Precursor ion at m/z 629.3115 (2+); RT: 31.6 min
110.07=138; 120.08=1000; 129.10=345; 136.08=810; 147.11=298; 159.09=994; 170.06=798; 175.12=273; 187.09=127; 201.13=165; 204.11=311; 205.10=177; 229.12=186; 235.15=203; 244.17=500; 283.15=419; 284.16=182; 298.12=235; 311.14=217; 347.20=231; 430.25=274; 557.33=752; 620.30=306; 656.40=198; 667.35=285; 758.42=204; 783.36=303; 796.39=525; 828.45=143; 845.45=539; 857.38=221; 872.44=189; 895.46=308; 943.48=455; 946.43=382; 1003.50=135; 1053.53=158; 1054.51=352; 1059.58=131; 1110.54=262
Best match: FGGTVETVYER
P(correct): 99%
PTMs: none
Calculated monoisotopic mass: 1256.6037 Da
Backbone bonds with an ion: 5 of 10
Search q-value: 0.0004
Neutral mass: 1256.608 Da
Peptide ends: one end was not made by the enzyme
Order taken from the database: G3-T4, E6-E10
Ion assignments: 175.12 [y1 +R], 796.39 [y6], 895.46 [y7 +V], 1053.53 [y9 +GT], 1110.54 [y10 +G], 205.10 [b2 +FG], 187.09 [b2-18], 620.30 [prec-18^2+], 120.08 [Imm-F], 136.08 [Imm-Y]

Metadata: Sample from Saccharomyces cerevisiae. The sample: material: mitochondria; genotype: fmp40 deletion; method: Orbitrap Exploris 480, DDA positive mode. Enzyme used for proteolysis: trypsin. Fragmentation by HCD.